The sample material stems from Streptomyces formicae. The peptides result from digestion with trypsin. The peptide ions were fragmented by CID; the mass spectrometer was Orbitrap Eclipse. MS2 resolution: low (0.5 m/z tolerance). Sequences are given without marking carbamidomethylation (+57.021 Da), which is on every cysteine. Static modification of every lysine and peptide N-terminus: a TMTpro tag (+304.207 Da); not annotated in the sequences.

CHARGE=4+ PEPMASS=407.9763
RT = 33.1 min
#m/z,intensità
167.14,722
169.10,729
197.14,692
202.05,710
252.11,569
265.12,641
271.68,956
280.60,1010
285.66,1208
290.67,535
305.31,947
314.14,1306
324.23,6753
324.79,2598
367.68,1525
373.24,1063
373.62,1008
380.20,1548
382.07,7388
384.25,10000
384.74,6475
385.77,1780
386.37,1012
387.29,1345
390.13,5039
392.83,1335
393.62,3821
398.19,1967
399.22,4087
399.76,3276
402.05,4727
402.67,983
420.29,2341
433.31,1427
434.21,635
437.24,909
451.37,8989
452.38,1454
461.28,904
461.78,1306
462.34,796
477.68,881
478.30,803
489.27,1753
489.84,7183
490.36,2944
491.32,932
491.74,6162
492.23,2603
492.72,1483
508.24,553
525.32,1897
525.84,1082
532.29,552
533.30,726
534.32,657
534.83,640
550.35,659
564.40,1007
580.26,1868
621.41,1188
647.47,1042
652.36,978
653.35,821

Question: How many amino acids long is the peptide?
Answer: Its length is 9 residues.

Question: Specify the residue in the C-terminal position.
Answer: The residue is lysine (K).

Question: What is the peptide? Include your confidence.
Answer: DCAGHHPVK
Match confidence: 0.99

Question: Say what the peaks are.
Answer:
324.23	y3++
392.83	y4++
393.62	b8+++
420.29	b1+
433.31	y1-H2O+
451.37	y1+
452.38	y1+ isotope
461.28	y5++
489.84	y6++
491.74	b6++
525.32	y7++
533.30	y2-NH3+
550.35	y2+
580.26	b2+
647.47	y3+

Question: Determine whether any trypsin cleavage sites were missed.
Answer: Zero missed sites.